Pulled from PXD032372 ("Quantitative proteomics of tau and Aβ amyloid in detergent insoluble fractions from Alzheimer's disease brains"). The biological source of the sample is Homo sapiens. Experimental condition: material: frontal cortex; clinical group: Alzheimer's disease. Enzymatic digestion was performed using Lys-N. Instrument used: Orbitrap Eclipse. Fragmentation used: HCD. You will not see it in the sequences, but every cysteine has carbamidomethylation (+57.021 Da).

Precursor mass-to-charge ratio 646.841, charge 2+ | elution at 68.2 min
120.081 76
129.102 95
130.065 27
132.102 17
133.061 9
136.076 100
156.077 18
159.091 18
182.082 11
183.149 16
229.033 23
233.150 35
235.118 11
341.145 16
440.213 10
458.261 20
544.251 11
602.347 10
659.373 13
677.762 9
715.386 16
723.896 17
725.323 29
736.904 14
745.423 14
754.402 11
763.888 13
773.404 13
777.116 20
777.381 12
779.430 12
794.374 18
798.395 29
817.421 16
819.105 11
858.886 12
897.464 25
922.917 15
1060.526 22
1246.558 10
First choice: KSELPQDVYTI
Reliability: 99%
Molecular formula: C58H93N13O20
Calculated mass: 1291.6660 Da
Intensity explained: 33%
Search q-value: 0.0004
Protein's organism: Homo sapiens
Neutral mass: 1291.667 Da
Order not fixed by the main ion series: K1-L4, P5-D7
Matched peaks:
120.081 76 none
129.102 95 none
130.065 27 none
132.102 17 y1
133.061 9 none
136.076 100 Y immonium
156.077 18 none
159.091 18 none
182.082 11 none
183.149 16 none
229.033 23 none
233.150 35 y2
235.118 11 none
341.145 16 int. PQD
440.213 10 int. PQDV
458.261 20 b4
544.251 11 none
602.347 10 none
659.373 13 none
677.762 9 none
715.386 16 none
723.896 17 none
725.323 29 none
736.904 14 none
745.423 14 none
754.402 11 none
763.888 13 none
773.404 13 none
777.116 20 none
777.381 12 none
779.430 12 none
794.374 18 none
798.395 29 b7
817.421 16 y7-H2O
819.105 11 none
858.886 12 none
897.464 25 b8
922.917 15 none
1060.526 22 b9
1246.558 10 none